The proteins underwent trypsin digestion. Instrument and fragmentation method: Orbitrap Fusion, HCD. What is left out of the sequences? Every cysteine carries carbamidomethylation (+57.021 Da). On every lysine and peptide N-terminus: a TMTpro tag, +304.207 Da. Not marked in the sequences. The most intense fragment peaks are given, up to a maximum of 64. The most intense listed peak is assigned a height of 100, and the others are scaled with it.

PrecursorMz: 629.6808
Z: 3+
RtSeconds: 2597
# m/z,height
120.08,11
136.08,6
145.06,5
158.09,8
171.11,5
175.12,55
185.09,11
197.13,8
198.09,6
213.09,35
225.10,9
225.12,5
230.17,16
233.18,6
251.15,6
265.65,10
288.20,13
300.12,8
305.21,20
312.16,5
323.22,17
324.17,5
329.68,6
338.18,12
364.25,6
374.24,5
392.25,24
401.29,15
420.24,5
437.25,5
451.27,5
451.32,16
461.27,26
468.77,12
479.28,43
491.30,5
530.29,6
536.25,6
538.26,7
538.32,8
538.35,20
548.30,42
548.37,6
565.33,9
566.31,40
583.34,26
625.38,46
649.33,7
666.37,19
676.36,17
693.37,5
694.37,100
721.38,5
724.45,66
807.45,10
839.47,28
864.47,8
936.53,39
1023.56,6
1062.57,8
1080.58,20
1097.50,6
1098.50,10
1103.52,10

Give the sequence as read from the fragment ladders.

Precursor neutral mass is 1886.021 Da (m/z 629.6808, charge state 3+).

y ladder (C-terminus first), start = water + proton (19.018):
y1 175.12: +156.10 = R
y2 288.20: +113.08 = L/I
y3 401.29: +113.09 = L/I
y4 538.35: +137.06 = H
y5 625.38: +87.03 = S
y6 724.45: +99.07 = V
y7 839.47: +115.02 = D
y8 936.53: +97.06 = P
y9 1023.56: +87.03 = S
y10 1080.58: +57.02 = G
What remains between the final y ion and the whole peptide (MH+)? 806.45 = an unresolved gap

For the b series, read from the N-terminus and start from a proton (1.007):
b1 392.25: +391.24 = S with the terminal +304.21
b2 479.28: +87.03 = S
b3 566.31: +87.03 = S
b4 694.37: +128.06 = Q
b5 807.45: +113.08 = L/I
b6 864.47: +57.02 = G

The peptide that matches is SSSQLGSPDVSHLIR, with a calculated mass of 1886.018 Da. Caveat: nothing in these steps tells L from I.

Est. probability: 99%
Ions assigned:
- 175.12: y1
- 288.20: y2
- 401.29: y3
- 538.35: y4
- 625.38: y5
- 724.45: y6
- 839.47: y7
- 420.24: y7^2
- 936.53: y8
- 468.77: y8^2
- 1023.56: y9
- 1080.58: y10
- 392.25: b1
- 479.28: b2
- 566.31: b3
- 694.37: b4
- 807.45: b5
- 864.47: b6
- 158.09: y1-NH3
- 1062.57: y10-H2O
- 461.27: b2-H2O
- 548.30: b3-H2O
- 676.36: b4-H2O
- 364.25: a1
- 538.32: a3
- 666.37: a4
- 145.06: internal-GS
- 171.11: internal-LG
- 185.09: internal-SP
- 213.09: internal-PD
- 225.10: internal-SH
- 251.15: internal-HL
- 300.12: internal-SPD
- 312.16: internal-PDV
- 324.17: internal-VSH
- 338.18: internal-SHL
- 437.25: internal-VSHL
- 451.27: internal-SHLI
- 536.25: internal-PDVSH
- 649.33: internal-PDVSHL
- 305.21: tag ion